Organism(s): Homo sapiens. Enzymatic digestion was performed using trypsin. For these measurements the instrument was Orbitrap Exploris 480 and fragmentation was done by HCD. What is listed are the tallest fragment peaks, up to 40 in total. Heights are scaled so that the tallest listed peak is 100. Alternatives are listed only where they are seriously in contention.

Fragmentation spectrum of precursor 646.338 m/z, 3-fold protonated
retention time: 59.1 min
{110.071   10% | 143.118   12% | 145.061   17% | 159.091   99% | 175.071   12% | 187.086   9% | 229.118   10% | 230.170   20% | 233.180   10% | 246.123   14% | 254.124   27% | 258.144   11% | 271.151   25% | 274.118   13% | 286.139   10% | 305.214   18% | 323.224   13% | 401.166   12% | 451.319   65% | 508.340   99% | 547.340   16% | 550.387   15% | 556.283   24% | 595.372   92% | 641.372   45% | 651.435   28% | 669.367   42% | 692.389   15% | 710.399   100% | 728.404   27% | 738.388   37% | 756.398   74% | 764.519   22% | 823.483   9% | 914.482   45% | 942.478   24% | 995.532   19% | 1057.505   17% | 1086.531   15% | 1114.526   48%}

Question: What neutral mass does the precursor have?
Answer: 1935.992 Da = 3 × (m/z − 1.00728).

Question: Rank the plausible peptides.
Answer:
#1 NRPTSISWDGLDSGK(tmtpro) - almost certain, 99%

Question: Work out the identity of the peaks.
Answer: y1 +K(tmtpro) = 451.319, y2 +G = 508.340, y3 +S = 595.372, y4 +D = 710.399, y5 +L = 823.483, y7 +DG = 995.532, b2 +NR = 271.151, b5 +PTS = 556.283, b6 +I = 669.367, b7 +S = 756.398, b8 +W = 942.478, b9 +D = 1057.505, b10 +G = 1114.526, y4-H2O = 692.389, b2-NH3 = 254.124, b7-H2O = 738.388, a6 = 641.372, a7 = 728.404, a8 = 914.482, a10 = 1086.531, internal SG = 145.061, internal LD = 229.118, internal SW-CO = 246.123, internal SW = 274.118, internal PTS = 286.139, internal DGLD = 401.166, immonium W = 159.091, whole tag = 305.214

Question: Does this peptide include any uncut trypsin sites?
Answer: Zero missed sites.

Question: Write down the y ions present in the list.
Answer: y1, y2, y3, y4, y5 and y7.

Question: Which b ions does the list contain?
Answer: b2, b5, b6, b7, b8, b9 and b10.

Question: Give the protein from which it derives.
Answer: Phosphatidylethanolamine-binding protein 1 (PEBP1, P30086), residues 48 to 62.